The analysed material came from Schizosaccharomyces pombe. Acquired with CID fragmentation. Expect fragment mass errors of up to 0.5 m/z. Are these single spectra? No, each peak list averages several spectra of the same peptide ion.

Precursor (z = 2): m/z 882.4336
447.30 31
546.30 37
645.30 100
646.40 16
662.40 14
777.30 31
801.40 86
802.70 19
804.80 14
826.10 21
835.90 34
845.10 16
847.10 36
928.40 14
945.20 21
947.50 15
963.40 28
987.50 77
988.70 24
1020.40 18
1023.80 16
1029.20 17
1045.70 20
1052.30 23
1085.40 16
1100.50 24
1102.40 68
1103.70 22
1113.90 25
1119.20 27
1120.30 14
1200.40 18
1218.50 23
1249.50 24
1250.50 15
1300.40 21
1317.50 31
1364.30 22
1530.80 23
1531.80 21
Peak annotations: 447.30 = y4, 546.30 = y5, 645.30 = y6, 646.40 = y6 13C, 662.40 = b6, 777.30 = b7, 801.40 = y8, 804.80 = y14^2, 945.20 = b8-H2O, 963.40 = b8, 987.50 = y9, 1020.40 = b9, 1085.40 = y10-NH3, 1102.40 = y10, 1119.20 = b10, 1120.30 = b10 13C, 1200.40 = b11-H2O, 1218.50 = b11, 1249.50 = y11, 1250.50 = y11 13C, 1300.40 = b12-NH3, 1317.50 = b12, 1530.80 = b14, 1531.80 = b14 13C
Match: VGNEDFDWGVVVNVSK (very high, 99%)
Intensity explained: 69%
Source protein: ATP-dependent RNA helicase mtr4 (mtr4, O14232)
Residues whose order the peaks leave open: V1-G2, N3-D5, N13-V14, S15-K16